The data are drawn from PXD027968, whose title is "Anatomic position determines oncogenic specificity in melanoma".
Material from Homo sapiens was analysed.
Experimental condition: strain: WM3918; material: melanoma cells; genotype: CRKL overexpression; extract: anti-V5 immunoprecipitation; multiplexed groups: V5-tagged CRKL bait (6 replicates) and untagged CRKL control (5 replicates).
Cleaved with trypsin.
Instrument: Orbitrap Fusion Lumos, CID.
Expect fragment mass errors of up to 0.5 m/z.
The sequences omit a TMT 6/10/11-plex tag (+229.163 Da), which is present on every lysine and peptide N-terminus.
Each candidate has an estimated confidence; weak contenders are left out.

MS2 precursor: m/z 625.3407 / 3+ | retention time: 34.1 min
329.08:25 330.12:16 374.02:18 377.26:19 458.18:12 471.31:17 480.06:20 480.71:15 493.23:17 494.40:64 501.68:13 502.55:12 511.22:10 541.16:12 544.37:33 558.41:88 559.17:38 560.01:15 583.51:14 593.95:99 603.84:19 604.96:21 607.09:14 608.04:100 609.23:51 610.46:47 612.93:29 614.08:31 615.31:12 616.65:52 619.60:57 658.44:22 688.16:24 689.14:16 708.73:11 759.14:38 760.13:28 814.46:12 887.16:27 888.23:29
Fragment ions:
| m/z | ion |
|---|---|
| 329.08 | b1 |
| 458.18 | b2 |
| 494.40 | b7^2 |
| 541.16 | b3-H2O |
| 558.41 | b8^2 |
| 593.95 | b9^2 |
| 658.44 | y12^2 |
| 688.16 | y6 |
| 708.73 | y13^2 |
| 759.14 | y7 |
| 887.16 | y8 |
Interpretation: VETPPPHQAGTQLNR - 0.90
Mods: only the fixed ones
Elemental formula: C78[13C]4H133N24[15N]O25
Calculated monoisotopic mass: 1873.0009 Da
Error: -0.3 ppm
Intensity explained: 35%
Cleavages seen: 6 of 14
Protein: Trinucleotide repeat-containing gene 6C protein (TNRC6C, Q9HCJ0)
Protein positions: 985-999
Organism: Homo sapiens
Measured neutral mass: 1873.000 Da
Stretches of unproven order: P4-H7, G10-R15